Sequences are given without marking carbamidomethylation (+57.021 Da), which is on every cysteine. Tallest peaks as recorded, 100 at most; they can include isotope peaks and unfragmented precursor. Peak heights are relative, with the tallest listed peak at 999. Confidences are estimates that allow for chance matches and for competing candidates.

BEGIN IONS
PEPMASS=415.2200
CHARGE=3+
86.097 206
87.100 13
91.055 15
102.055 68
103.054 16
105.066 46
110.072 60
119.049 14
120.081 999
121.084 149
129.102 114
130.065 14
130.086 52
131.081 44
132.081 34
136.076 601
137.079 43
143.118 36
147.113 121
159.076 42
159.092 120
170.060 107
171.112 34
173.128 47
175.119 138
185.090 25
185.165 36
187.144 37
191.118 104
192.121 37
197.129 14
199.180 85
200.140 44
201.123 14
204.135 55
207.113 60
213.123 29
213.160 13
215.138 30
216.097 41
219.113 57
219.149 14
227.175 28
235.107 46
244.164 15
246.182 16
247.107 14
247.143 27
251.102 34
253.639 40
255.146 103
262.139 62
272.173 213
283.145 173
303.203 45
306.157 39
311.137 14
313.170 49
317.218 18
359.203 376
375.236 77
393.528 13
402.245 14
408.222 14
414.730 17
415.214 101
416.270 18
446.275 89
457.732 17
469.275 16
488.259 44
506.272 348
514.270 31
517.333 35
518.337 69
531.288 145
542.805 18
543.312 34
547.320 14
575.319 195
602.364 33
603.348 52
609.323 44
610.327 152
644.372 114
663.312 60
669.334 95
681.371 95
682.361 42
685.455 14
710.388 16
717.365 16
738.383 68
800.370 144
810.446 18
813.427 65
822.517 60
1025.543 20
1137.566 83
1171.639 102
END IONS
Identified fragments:
- imm E, 102.055
- imm F, 120.081
- imm F isotope, 121.084
- imm Y, 136.076
- imm Y isotope, 137.079
- VA-CO internal, 143.118
- VA internal, 171.112
- y1, 175.119
- SP internal, 185.090
- FS-CO internal, 207.113
- FV-CO internal, 219.149
- FS internal, 235.107
- FV internal, 247.143
- y4++, 253.639
- y2-NH3, 255.146
- y2, 272.173
- YF-CO internal, 283.145
- YF internal, 311.137
- y3, 359.203
- b3, 375.236
- b4, 446.275
- y4-H2O, 488.259
- y4, 506.272
- a5, 547.320
- b5, 575.319
- y5, 669.334
- a6, 710.388
- b6, 738.383
ID: KFVAEYFSPR (0.99)
Molecular formula: C60H86N14O15; Calculated monoisotopic mass: 1242.6397 Da; Error: -1.2 ppm; Intensity explained: 53%; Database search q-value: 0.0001; Stretches of unproven order: K1-V3

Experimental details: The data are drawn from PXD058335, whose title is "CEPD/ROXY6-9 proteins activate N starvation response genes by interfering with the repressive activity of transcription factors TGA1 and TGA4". The sample material stems from Arabidopsis thaliana. Conditions of this sample: strain: Col-0; material: root; treatment: biotin 150 µM, 1 h; extract: streptavidin pull-down of biotinylated proteins. Proteins were proteolysed with trypsin. Spectra were acquired on Q Exactive HF. Processing: isotope clusters collapsed and converted to charge 1; other peaks left as measured.